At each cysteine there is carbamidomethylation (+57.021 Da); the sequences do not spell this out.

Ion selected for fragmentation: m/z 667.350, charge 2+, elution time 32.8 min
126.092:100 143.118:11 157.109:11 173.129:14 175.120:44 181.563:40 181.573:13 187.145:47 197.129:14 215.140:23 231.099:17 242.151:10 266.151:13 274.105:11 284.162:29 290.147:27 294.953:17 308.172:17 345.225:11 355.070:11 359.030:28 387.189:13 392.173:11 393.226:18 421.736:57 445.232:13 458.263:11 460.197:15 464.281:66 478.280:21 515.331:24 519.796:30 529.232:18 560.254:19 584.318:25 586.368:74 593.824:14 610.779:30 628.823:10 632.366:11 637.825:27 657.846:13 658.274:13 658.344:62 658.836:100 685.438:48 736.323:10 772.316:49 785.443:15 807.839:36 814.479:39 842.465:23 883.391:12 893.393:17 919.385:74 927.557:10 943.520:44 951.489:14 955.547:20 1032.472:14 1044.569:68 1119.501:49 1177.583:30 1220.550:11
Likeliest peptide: RPELGDK(+42.01)FSSR
Conf.: strong, 90%
Modified residues: acetylation on K7; Molecular formula: C57H92N18O19; Calculated mass: 1332.6786 Da; Share of listed intensity explained: 22%; Bond coverage: 3 of 10; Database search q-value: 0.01; Source protein: DNA-directed RNA polymerase III subunit RPC2 (RET1, P22276); Location: 905-915; Protein's organism: Saccharomyces cerevisiae
Peaks accounted for: 126.09 immonium K(ac)-NH3; 143.12 immonium K(ac); 157.11 y1-H2O; 175.12 y1; 478.28 b4-H2O; 658.34 prec-H2O++; 658.84 prec-NH3++; 951.49 y8; 1177.58 y10

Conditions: organism=Saccharomyces cerevisiae. Conditions of this sample: material: cells; medium: medium lacking leucine and uracil. Digestion enzyme: trypsin. Instrument and fragmentation method: Orbitrap Eclipse, HCD.